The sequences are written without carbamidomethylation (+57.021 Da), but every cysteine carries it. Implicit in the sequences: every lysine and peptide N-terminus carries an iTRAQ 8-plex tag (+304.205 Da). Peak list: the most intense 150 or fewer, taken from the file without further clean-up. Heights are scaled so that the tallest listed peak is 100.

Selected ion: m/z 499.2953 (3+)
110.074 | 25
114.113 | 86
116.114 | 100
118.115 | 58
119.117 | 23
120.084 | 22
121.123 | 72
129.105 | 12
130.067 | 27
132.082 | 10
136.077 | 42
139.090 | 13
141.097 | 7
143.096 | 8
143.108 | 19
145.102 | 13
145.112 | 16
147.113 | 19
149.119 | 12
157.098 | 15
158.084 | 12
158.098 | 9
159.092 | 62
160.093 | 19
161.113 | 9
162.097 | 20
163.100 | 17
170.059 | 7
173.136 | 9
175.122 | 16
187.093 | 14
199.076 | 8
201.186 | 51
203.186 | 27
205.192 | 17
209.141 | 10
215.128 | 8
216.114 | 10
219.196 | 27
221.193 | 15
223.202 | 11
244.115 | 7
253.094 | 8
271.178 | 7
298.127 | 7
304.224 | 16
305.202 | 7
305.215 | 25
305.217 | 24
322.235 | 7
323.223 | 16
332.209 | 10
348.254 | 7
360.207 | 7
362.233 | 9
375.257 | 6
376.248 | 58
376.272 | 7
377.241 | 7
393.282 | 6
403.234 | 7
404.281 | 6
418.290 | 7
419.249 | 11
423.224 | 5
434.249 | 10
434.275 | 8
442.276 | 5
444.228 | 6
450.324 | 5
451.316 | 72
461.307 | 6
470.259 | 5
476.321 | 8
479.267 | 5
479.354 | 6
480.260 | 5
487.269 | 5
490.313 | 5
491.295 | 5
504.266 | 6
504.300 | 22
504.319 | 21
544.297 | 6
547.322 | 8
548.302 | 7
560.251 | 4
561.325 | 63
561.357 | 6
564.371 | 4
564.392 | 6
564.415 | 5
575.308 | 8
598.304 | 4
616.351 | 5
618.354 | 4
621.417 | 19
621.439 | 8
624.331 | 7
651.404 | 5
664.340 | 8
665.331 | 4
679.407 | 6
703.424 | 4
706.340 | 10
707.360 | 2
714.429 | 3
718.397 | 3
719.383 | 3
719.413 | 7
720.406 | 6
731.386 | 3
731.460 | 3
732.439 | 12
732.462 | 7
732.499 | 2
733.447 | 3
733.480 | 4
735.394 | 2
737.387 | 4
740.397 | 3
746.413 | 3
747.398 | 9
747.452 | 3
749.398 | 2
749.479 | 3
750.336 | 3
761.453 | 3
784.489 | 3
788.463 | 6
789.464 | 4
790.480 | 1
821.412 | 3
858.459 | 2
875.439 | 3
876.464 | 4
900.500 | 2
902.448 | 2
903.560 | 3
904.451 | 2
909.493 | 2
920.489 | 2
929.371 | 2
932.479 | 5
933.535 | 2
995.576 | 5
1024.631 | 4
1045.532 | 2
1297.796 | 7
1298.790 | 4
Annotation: 114.113 [reporter ion], 116.114 [reporter ion], 118.115 [reporter ion], 119.117 [reporter ion], 159.092 [immonium W], 348.254 [a(1)], 376.248 [b(1)], 451.316 [y(1)], 476.321 [a(2)], 487.269 [b(2)-17], 504.300 [b(2)], 544.297 [b(3)-17], 561.325 [b(3)], 564.392 [y(2)], 621.417 [y(3)], 731.460 [y(4)-18], 732.462 [y(4)-17], 747.398 [b(4)], 749.479 [y(4)], 932.479 [b(6)]
First choice: AQGWQGLK
Est. probability: 99%
Also possible: n/a
Modified residues: only the fixed ones | Chemical formula: C54[13C]14H110N18[15N]2O17 | Matched intensity: 34% | Backbone bonds with an ion: 7 of 7 | Protein: Peptidyl-prolyl cis-trans isomerase D (PPID, G3XEW7) | Measured neutral mass: 1494.864 Da | Residues the ladder does not order: none

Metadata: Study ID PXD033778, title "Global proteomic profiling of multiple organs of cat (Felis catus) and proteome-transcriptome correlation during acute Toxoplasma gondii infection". Taxonomy: Felis catus. Conditions of this sample: time: 7 days post-infection. Proteins were subjected to digestion with trypsin. MS instrument: TripleTOF 5600.